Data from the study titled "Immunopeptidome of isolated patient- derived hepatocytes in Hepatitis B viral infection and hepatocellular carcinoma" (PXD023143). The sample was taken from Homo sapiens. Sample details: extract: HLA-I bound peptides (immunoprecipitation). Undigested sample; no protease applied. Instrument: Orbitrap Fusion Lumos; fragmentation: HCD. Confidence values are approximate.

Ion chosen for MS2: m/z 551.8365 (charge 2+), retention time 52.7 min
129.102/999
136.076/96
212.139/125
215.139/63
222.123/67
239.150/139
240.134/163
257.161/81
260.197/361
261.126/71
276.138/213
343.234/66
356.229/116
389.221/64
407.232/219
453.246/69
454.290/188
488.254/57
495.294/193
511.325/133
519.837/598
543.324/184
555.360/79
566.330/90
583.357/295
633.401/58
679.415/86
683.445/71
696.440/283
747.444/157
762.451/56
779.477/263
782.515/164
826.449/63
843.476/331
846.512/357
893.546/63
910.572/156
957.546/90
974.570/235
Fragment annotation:
y2	260.197
y3	407.232
y5	633.401
y6	747.444
y7	846.512
y8	974.570
b2	257.161
b3	356.229
b5	583.357
b6	696.440
b7	843.476
y3-CH4SO	343.234
y3-H2O	389.221
y6-CH4SO	683.445
y7-CH4SO	782.515
y8-CH4SO	910.572
y8-NH3	957.546
b2-H2O	239.150
b2-NH3	240.134
b4-NH3	453.246
b5-NH3	566.330
b6-NH3	679.415
b7-CH4SO	779.477
b7-NH3	826.449
a5	555.360
prec-CH4SO²⁺	519.837
prec-NH3²⁺	543.324
LM[+15.9949] internal	261.126
M[+15.9949]K internal	276.138
NILM[+15.9949] internal	488.254
Putative peptide: KQVNILM[+15.9949]KL
Confidence in the match: very high, 99%
PTMs: oxidation on M7; Formula: C49H91N13O13S; Monoisotopic mass: 1101.6580 Da; Matched intensity: 72%; Bonds covered: 7 of 8; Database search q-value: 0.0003; Protein: Exocyst complex component 1 (EXOC1, Q9NV70); Position in protein: 212-220; Organism: Homo sapiens; Neutral mass: 1101.658 Da; Stretches of unproven order: K8-L9